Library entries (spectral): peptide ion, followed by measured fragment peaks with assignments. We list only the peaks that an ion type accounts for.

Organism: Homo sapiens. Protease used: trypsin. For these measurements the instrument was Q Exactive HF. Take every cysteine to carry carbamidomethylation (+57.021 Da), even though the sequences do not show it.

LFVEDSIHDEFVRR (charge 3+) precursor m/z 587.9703
110.072/286 <imm H>
112.087/33 <imm R-NH3>
120.081/999 <imm F>
175.119/481 <y(1)+>
201.123/143 <internal-SI>
233.165/770 <a(2)+>
261.161/320 <b(2)+>
353.703/145 <y(5)++>
471.233/170 <b(8)++>
479.749/81 <y(7)++>
571.288/46 <y(9)-NH3++>
577.360/40 <y(4)+>
579.807/452 <y(9)++>
628.305/40 <y(10)-H2O++>
637.315/331 <y(10)++>
689.368/61 <y(5)-NH3+>
692.832/130 <y(11)-H2O++>
701.840/433 <y(11)++>
706.395/173 <y(5)+>
742.361/81 <y(12)-H2O++>
742.861/138 <y(12)-NH3++>
751.375/784 <y(12)++>
804.399/61 <b(7)+>
821.422/38 <y(6)+>
824.907/396 <y(13)++>
958.500/59 <y(7)+>
Match confidence: firm, 99%